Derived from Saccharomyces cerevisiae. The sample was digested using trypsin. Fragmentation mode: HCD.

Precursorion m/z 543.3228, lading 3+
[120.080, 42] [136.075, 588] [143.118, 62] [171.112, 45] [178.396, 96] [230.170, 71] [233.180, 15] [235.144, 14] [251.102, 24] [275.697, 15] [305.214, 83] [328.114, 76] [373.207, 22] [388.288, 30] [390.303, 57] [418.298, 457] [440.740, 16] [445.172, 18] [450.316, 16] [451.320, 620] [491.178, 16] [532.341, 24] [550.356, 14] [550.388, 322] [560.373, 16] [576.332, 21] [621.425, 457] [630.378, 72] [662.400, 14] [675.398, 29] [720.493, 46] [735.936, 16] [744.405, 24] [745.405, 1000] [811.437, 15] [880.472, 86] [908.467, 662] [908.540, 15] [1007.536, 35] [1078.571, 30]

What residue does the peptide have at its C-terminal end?
Residue: lysine (K).

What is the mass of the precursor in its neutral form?
It comes to 1626.947 Da, via (m/z − 1.00728) × 3.

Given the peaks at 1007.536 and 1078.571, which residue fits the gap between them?
The gap is 71.035, which matches alanine (A), residue mass 71.037.

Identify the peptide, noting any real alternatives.
[TMTpro]-LPDDYVAVK[TMTpro]
How sure: 99%

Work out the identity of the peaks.
* 451.320 = y1
* 550.388 = y2
* 275.697 = y2²⁺
* 621.425 = y3
* 720.493 = y4
* 418.298 = b1
* 630.378 = b3
* 745.405 = b4
* 908.467 = b5
* 1007.536 = b6
* 1078.571 = b7
* 390.303 = a1
* 880.472 = a5
* 143.118 = internal-VA-CO
* 171.112 = internal-VA
* 328.114 = internal-PDD
* 491.178 = internal-PDDY
* 136.075 = immonium Y
* 305.214 = intact tag

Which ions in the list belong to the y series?
y1, y2, y3 and y4.

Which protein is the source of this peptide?
Multifunctional protein URA2 (URA2, P07259), residues 1302 to 1310.

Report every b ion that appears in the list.
b1, b3, b4, b5, b6 and b7.

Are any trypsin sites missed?
The peptide contains none.